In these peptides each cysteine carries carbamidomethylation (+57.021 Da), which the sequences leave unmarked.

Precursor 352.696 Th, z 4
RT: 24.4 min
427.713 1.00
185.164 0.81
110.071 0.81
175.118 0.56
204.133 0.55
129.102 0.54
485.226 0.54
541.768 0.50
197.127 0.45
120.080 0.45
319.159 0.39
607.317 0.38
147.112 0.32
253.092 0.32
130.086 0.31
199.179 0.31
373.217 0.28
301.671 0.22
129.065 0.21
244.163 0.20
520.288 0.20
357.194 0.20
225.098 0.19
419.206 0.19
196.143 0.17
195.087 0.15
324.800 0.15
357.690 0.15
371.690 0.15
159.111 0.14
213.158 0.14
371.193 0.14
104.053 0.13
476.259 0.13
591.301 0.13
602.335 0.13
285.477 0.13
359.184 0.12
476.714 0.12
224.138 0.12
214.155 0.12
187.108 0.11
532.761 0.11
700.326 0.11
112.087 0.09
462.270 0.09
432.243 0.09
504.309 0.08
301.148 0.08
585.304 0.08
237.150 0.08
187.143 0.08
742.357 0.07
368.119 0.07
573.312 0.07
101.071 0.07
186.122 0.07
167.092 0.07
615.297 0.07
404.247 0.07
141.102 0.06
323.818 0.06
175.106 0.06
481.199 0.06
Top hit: ILVIDHDEAARR, 0.99
PTMs: none
Source protein: Response regulatory domain-containing protein (NITMOv2_4041, A0A0K2GHK2)
Position in protein: 60-71
Precursor neutral mass: 1406.755 Da
Order not shown by the fragments: A9-R11
Ions assigned: 427.71 is y7^2, 110.07 is imm H, 175.12 is y1, 485.23 is y8^2, 541.77 is y9^2, 199.18 is a2, 301.67 is y5^2, 591.30 is y10^2, 602.34 is y5, 285.48 is y7^3, 359.18 is y6^2, 476.71 is y8-NH3^2, 532.76 is y9-H2O^2, 112.09 is imm R-NH3, 585.30 is y5-NH3, 237.15 is y4^2, 368.12 is DHD internal, 323.82 is y8^3, 481.20 is IDHD internal

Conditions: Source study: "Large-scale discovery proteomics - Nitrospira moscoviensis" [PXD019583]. Species sampled: Nitrospira moscoviensis. Conditions of this sample: run type: fraction series; strain: M-1; genome: NZ_CP011801.1; material: cells; medium: NOB mineral salts medium with nitrite; setting: membrane bioreactor, steady state; extract: soluble protein fraction, high pH reversed-phase fractionated; fraction: high pH fraction 4. Digestion protease: trypsin. Recorded on Q Exactive.